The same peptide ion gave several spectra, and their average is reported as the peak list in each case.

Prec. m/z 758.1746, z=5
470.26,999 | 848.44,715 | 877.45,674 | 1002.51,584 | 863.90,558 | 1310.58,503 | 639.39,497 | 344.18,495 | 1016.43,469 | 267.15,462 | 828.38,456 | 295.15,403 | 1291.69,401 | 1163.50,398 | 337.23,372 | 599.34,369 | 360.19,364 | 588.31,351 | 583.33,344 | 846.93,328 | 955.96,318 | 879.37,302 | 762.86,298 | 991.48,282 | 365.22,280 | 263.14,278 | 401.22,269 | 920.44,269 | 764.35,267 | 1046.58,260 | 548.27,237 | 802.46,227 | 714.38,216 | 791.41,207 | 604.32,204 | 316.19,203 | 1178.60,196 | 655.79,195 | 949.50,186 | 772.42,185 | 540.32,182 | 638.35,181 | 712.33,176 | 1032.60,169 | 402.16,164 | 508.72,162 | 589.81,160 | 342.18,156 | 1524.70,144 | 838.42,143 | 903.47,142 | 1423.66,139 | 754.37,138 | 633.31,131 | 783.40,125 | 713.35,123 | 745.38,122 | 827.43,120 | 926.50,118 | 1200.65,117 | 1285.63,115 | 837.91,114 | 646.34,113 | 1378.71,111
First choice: FFINGIRDNTISEGQIAALAMTIFFHDMTMPER, very high
PTMs: none | Bond coverage: 19 of 32 | Source protein: Thymidine phosphorylase (deoA, P07650) | Residues the ladder does not order: I3-T10, E13-Q15, T29-M30, P31-R33
Ion assignments: 401.22 [y_3], 633.31 [y_5], 764.35 [y_6], 879.37 [y_7], 1016.43 [y_8], 508.72 [y_8++], 1163.50 [y_9], 1310.58 [y_10], 655.79 [y_10++], 1423.66 [y_11], 712.33 [y_11++], 1524.70 [y_12], 762.86 [y_12++], 828.38 [y_13++], 863.90 [y_14++], 920.44 [y_15++], 955.96 [y_16++], 991.48 [y_17++], 295.15 [b_2], 1178.60 [b_10], 589.81 [b_10++], 1291.69 [b_11], 646.34 [b_11++], 1378.71 [b_12], 846.93 [b_15++], 903.47 [b_16++], 745.38 [b_13-H2O++], 837.91 [b_15-H2O++], 838.42 [b_15-NH3++], 267.15 [a_2], 402.16 [int. SEGQ]

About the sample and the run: The biological material was derived from Escherichia coli. The peptide ions were fragmented by HCD.